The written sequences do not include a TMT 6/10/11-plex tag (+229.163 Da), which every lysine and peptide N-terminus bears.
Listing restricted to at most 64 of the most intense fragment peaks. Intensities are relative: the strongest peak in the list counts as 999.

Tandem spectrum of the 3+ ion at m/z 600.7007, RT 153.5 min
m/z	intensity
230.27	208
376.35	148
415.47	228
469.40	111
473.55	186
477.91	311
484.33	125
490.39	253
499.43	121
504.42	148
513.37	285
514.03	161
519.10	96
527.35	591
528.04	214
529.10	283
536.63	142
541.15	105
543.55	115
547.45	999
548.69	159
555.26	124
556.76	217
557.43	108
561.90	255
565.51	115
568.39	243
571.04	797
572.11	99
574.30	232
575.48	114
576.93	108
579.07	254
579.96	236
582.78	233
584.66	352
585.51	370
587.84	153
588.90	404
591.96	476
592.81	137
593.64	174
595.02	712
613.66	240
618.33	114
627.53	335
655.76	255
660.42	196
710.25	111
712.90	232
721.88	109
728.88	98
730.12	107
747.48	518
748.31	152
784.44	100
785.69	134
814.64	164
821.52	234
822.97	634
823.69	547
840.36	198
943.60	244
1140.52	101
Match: LRPNFPVSIGNK
Conf.: 99%
Cleavages seen: 8 of 11 | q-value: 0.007 | Observed mass: 1799.080 Da | Order not shown by the fragments: L1-R2, P3-F5
Fragment assignments:
ion	m/z
y3	547.45
b8^2+	571.04
precursor-H2O^3+	595.02
b7^2+	527.35
y5	747.48
b9^2+	627.53
b6^2+	477.91
y2	490.39
y7	943.60
a3	568.39
b11^2+	712.90
y4	660.42
y5 isotope	748.31
y1	376.35
b2	499.43
b8	1140.52

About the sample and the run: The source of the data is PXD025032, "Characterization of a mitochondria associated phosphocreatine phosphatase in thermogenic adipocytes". The sample analysed here came from Mus musculus. Enzyme: trypsin. Fragment spectra were generated by CID and measured on Orbitrap Fusion Lumos. Expect fragment mass errors of up to 0.5 m/z.